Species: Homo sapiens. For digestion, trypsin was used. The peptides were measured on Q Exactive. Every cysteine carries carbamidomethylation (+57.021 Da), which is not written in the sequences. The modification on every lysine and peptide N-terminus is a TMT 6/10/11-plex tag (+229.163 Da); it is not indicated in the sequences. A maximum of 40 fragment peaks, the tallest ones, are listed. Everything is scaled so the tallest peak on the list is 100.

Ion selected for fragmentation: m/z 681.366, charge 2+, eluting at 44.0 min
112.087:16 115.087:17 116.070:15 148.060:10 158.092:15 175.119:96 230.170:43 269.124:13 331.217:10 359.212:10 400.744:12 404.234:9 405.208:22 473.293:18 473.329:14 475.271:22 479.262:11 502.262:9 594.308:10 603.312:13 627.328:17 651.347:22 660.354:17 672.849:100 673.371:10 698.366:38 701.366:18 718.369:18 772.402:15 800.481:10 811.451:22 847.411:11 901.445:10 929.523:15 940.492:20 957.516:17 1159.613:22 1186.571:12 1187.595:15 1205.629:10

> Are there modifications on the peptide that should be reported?
No, none.

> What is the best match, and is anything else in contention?
EREALETER
Estimated probability: 99%

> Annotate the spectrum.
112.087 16 immonium R-NH3
115.087 17 unassigned
116.070 15 unassigned
148.060 10 unassigned
158.092 15 y1-NH3
175.119 96 y1
230.170 43 whole tag
269.124 13 unassigned
331.217 10 a1
359.212 10 b1
400.744 12 unassigned
404.234 9 unassigned
405.208 22 y3
473.293 18 unassigned
473.329 14 unassigned
475.271 22 unassigned
479.262 11 b6++
502.262 9 y8++
594.308 10 b8++
603.312 13 unassigned
627.328 17 b3-NH3
651.347 22 unassigned
660.354 17 unassigned
672.849 100 p-NH3++
673.371 10 unassigned
698.366 38 b4-NH3
701.366 18 unassigned
718.369 18 y6
772.402 15 unassigned
800.481 10 unassigned
811.451 22 b5-NH3
847.411 11 y7
901.445 10 unassigned
929.523 15 a6
940.492 20 b6-NH3
957.516 17 b6
1159.613 22 a8
1186.571 12 unassigned
1187.595 15 b8
1205.629 10 unassigned